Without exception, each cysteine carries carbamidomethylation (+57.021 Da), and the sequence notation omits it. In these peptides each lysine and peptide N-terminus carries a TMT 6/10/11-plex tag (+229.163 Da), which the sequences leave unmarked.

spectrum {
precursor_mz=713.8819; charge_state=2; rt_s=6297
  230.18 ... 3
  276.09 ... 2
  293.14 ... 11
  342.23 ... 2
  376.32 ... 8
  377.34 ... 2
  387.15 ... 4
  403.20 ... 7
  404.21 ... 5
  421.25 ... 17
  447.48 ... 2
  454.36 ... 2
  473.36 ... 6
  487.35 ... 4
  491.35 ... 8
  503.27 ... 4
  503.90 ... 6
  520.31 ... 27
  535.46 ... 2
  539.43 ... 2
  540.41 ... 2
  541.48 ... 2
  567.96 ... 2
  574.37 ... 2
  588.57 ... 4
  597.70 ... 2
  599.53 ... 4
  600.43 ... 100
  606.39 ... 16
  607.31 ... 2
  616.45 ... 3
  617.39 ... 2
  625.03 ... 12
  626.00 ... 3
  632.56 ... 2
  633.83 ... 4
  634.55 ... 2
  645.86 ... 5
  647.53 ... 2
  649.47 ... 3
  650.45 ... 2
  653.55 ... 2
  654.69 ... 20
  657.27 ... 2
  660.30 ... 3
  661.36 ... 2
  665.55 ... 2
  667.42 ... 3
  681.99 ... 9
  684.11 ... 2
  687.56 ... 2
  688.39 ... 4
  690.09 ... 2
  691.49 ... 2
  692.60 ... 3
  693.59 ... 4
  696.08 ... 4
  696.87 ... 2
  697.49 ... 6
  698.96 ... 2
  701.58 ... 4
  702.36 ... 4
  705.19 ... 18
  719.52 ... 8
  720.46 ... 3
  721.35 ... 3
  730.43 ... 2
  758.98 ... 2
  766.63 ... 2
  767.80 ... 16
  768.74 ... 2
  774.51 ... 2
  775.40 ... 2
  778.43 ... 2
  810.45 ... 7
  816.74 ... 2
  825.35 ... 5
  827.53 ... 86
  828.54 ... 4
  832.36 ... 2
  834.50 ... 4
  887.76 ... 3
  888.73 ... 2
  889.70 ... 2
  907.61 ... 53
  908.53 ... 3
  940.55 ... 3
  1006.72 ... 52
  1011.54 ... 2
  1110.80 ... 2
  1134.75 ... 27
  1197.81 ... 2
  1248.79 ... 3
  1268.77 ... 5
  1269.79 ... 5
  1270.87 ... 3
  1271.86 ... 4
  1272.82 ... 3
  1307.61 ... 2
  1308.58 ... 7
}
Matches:
#1 QELPPIVQNC	99%
Mods: only the fixed ones | Molecular formula: C59[13C]4H104N15[15N]O19S | Theoretical neutral mass: 1425.7489 Da | Intensity explained: 59% | Bond coverage: 7 of 9 | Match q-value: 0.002 | Protein: Glutathione S-transferase C-terminal domain-containing protein (GSTCD, Q8NEC7) | Taxon: Homo sapiens | Observed mass: 1425.749 Da
Fragment ions: 293.14 = y2 | 421.25 = y3 | 520.31 = y4 | 827.53 = y7 | 940.55 = y8 | 487.35 = b2 | 600.43 = b3 | 697.49 = b4 | 907.61 = b6 | 1006.72 = b7 | 1134.75 = b8 | 1248.79 = b9 | 403.20 = y3-H2O | 503.27 = y4-NH3 | 810.45 = y7-NH3 | 705.19 = precursor-H2O 2+ | 828.54 = y7 isotope | 908.53 = b6 isotope

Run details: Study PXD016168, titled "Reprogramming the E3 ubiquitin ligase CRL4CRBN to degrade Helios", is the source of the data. Source organism: Homo sapiens. For digestion, trypsin was used. MS/MS on Orbitrap Fusion Lumos, fragmentation by CID. Expect fragment mass errors of up to 0.5 m/z.